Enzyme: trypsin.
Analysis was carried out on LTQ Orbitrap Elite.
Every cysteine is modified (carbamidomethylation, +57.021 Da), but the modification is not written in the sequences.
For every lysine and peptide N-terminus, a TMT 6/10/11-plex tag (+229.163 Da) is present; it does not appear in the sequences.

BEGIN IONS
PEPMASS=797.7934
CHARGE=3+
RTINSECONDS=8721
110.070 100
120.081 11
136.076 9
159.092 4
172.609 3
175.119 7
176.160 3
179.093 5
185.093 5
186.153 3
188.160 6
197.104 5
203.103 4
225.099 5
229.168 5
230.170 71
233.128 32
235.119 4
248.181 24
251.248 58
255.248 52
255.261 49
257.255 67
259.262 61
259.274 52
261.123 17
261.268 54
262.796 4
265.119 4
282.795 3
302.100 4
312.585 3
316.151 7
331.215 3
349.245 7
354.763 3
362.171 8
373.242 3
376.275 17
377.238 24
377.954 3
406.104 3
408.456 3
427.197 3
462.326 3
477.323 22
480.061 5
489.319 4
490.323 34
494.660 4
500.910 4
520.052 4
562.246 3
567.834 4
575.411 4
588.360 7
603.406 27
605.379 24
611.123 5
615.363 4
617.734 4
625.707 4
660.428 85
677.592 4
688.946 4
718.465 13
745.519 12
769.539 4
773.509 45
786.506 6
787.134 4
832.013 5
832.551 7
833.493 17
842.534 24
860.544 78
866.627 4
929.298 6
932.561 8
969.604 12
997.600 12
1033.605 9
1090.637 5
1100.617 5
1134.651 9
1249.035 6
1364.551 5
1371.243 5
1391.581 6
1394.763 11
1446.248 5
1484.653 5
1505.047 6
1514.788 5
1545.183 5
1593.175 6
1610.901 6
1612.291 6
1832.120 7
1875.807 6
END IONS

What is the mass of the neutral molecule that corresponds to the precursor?
Multiplying (m/z − 1.00728) by 3 gives a neutral mass of 2390.358 Da.

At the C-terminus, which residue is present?
Lysine [K].

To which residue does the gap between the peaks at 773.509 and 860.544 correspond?
That is a gap of 87.035, so it matches serine (S) (residue mass 87.032).

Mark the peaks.
376.275 y1+ +K
477.323 y2+ +T
605.379 y3+ +Q
718.465 y4+ +I
833.493 y5+ +D
932.561 y6+ +V
1033.605 y7+ +T
1134.651 y8+ +T
567.834 y8++
1394.763 y10+ +PY
377.238 b1+ +F
490.323 b2+ +L
603.406 b3+ +L
660.428 b4+ +G
773.509 b5+ +I
860.544 b6+ +S
997.600 b7+ +H
588.360 y3-NH3+
842.534 b6-H2O+
349.245 a1+
462.326 a2+
575.411 a3+
745.519 a5+
832.551 a6+
969.604 a7+
185.093 internal TT-H2O
197.104 internal SH-CO
203.103 internal TT
225.099 internal SH
233.128 internal PY-CO
235.119 internal HP
261.123 internal PY
265.119 internal YT
316.151 internal TVD
362.171 internal PYT
110.070 imm H
120.081 imm F
136.076 imm Y
230.170 whole tag

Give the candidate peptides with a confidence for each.
FLLGISHPYTTVDIQTK
Reliability: 99%

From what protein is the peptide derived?
VWFD domain-containing protein (MGAL_10B092382A, A0A8B6HNF8), residues 2098 to 2114; the same sequence is also encoded elsewhere (other genes: 1).

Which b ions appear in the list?
b1, b2, b3, b4, b5, b6 and b7.

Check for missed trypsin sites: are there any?
No missed cleavages.

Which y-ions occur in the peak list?
y1, y2, y3, y4, y5, y6, y7, y8 and y10.